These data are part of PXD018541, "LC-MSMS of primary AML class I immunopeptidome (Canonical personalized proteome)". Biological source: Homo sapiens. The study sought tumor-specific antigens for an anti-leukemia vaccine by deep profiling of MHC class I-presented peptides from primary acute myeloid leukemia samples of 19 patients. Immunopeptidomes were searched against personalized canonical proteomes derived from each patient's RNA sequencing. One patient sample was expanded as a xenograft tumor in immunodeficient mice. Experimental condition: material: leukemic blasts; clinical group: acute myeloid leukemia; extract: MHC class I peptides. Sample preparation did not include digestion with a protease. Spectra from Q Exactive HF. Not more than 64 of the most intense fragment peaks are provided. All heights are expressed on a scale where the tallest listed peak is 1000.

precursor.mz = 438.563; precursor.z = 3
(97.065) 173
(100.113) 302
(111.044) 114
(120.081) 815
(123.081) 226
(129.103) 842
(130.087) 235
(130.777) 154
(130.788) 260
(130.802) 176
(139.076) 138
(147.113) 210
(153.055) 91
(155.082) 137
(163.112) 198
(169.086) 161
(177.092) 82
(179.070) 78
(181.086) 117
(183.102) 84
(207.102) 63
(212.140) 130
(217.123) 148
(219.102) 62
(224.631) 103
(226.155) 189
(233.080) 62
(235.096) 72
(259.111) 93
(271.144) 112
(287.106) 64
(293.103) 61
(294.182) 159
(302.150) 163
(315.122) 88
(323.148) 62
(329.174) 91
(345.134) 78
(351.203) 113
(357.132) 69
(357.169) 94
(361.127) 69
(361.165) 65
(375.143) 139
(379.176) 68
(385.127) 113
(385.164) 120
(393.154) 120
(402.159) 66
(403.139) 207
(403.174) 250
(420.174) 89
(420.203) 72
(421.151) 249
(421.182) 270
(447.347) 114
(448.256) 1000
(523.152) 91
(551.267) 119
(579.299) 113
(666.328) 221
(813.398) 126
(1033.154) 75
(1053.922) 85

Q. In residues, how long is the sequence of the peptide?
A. Its length is 11 residues.

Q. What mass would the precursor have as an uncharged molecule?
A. Mass (neutral) 1312.667 Da, computed as (m/z − 1.00728) × 3.

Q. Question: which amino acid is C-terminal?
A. Lysine, i.e. K.

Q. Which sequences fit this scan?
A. KM(ox)PKFSMPGFK
Posterior probability: 99%

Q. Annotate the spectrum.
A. 120.081 immonium F; 129.103 y1-H2O; 130.087 y1-NH3; 147.113 y1; 212.140 b2-CH4SO; 224.631 y4²⁺; 259.111 b2-NH3; 294.182 y2; 302.150 internal PGF; 351.203 y3; 448.256 y4; 579.299 y5; 666.328 y6; 813.398 y7

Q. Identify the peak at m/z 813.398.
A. You are looking at y7 at m/z 813.398, which corresponds to the last 7 residues (FSMPGFK), charge 1+.

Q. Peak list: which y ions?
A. y1, y2, y3, y4, y5, y6 and y7.

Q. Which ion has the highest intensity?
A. Assignment for m/z 448.256: y4, i.e. the last 4 residues (PGFK), charge 1+.

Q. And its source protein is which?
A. Neuroblast differentiation-associated protein AHNAK (AHNAK, Q09666), residues 881 to 891.